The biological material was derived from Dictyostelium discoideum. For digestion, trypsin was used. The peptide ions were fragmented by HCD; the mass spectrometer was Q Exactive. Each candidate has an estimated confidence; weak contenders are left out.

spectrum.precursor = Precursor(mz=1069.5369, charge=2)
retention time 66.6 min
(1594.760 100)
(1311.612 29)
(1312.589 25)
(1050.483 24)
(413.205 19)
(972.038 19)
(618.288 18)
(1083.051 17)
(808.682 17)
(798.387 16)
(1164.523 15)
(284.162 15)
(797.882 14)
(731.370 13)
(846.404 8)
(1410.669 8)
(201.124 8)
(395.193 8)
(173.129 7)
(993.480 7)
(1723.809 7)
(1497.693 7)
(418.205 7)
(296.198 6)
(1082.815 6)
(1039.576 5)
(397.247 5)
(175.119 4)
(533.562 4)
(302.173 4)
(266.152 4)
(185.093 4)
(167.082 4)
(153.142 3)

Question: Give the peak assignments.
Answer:
175.12 → y1
418.21 → y3
618.29 → y5
731.37 → y6
846.40 → y7
993.48 → y8
1050.48 → y9
1164.52 → y10
1311.61 → y11
1410.67 → y12
1497.69 → y13
1594.76 → y14
797.88 → y14++
1723.81 → y15
201.12 → b2
296.20 → b3-H2O
397.25 → b4-H2O
173.13 → a2
167.08 → int. PS-H2O
185.09 → int. PS
266.15 → int. PSV-H2O
284.16 → int. PSV
302.17 → int. SIT
413.21 → int. EPSV
798.39 → y14++ isotope

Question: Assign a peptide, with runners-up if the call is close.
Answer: LSITEPSVFNGFDIAENER (99%)

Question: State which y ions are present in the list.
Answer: y1, y3, y5, y6, y7, y8, y9, y10, y11, y12, y13, y14 and y15.

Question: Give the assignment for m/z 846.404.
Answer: The signal at m/z 846.404 is annotated y7: the last 7 residues (DIAENER), charge 1+.

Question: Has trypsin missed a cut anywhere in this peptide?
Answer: It has none.

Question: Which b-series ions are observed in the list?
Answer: b2.